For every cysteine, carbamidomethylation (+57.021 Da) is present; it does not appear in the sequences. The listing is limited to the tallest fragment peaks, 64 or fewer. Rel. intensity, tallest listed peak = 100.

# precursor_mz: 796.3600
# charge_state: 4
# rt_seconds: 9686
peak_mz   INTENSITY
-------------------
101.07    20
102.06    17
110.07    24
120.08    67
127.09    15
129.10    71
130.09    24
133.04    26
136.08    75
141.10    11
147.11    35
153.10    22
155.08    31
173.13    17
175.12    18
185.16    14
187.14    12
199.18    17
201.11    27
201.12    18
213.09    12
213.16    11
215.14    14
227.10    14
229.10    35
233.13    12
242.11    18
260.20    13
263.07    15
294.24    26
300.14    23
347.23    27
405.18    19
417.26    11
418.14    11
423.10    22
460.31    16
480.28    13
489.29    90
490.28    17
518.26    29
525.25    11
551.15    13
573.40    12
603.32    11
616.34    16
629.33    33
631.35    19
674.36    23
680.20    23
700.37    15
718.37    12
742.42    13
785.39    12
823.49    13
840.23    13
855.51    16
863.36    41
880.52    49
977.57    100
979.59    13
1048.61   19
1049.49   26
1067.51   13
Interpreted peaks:
ion	m/z
y1 +K	147.11
y2 +I	260.20
y3 +S	347.23
y4 +I	460.31
y5 +L	573.40
y7 +SY	823.49
y8 +G	880.52
y9 +P	977.57
y9++	489.29
y10 +A	1048.61
b2 +M[+15.9949]D	263.07
b3 +C	423.10
b4 +Q	551.15
b5 +E	680.20
b6 +C	840.23
y1-H2O	129.10
y1-NH3	130.09
y9-H2O++	480.28
PGS internal	242.11
PMA internal	300.14
PGSY internal	405.18
CQE internal	418.14
PGSYL internal	518.26
PGSYLI internal	631.35
imm(Q)	101.07
imm(E)	102.06
imm(C(cam))	133.04
imm(Y)	136.08
ID: M[+15.9949]DCQECPEGYRVTYTPMAPGSYLISIK - 0.99
Modified residues: oxidation on M1 | Molecular formula: C137H212N34O45S4 | Calculated mass: 3181.4229 Da | Intensity explained: 54% | Cleavages seen: 14 of 26 | From protein: Filamin-A (FLNA, P21333)

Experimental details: Taxonomy: Homo sapiens. Recorded for this sample: material: peripheral blood mononuclear cells; treatment: inflammatory stimulation; extract: nuclear proteins; method: Q Exactive LC-MS/MS. Protease for the digest: trypsin. Precursor fragmentation: HCD.